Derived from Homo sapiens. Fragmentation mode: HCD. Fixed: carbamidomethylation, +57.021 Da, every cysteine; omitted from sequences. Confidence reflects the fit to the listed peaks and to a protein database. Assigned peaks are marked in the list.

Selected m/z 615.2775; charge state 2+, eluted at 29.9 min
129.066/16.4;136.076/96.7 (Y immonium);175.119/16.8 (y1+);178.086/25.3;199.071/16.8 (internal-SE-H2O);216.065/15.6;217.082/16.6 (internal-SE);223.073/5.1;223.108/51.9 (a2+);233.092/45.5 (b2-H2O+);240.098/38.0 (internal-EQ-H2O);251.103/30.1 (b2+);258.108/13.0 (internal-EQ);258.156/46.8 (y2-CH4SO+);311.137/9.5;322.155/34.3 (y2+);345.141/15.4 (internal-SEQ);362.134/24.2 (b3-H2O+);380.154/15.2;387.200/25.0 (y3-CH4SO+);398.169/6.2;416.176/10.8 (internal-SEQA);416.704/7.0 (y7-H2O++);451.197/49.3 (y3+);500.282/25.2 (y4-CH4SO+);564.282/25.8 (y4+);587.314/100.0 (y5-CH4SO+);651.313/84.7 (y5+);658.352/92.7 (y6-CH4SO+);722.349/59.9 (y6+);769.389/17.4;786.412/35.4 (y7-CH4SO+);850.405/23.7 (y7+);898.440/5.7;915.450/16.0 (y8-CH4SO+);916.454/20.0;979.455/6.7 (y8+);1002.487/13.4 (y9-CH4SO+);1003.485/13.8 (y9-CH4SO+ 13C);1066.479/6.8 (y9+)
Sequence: YSEQASIEM[Oxidation]R
Probability: 50%
Next best: YSEQASLEM[Oxidation]R (50%)
Precursor neutral mass: 1228.540 Da